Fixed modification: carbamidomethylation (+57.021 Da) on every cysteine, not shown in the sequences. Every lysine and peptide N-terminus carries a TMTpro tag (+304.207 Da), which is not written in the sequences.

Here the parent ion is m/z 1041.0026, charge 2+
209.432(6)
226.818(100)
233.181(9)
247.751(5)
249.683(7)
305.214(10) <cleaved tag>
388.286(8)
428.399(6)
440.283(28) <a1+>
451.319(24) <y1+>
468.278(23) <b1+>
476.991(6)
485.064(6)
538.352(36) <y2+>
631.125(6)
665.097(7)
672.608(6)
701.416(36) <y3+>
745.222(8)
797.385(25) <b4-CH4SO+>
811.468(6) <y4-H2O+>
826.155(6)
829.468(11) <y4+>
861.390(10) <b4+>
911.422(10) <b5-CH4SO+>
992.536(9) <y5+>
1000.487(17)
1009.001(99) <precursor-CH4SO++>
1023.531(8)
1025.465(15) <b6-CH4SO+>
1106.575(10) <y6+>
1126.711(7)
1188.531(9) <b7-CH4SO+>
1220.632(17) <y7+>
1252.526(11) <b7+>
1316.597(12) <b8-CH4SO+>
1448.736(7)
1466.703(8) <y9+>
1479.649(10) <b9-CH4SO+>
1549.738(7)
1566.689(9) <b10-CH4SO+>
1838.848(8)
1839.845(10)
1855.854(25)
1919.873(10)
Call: YM[Oxidation]MDNNYQYSK (75%) or YMM[Oxidation]DNNYQYSK (20%)
Observed mass: 2079.991 Da

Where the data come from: The proteins underwent trypsin digestion. Source instrument: Orbitrap Fusion Lumos.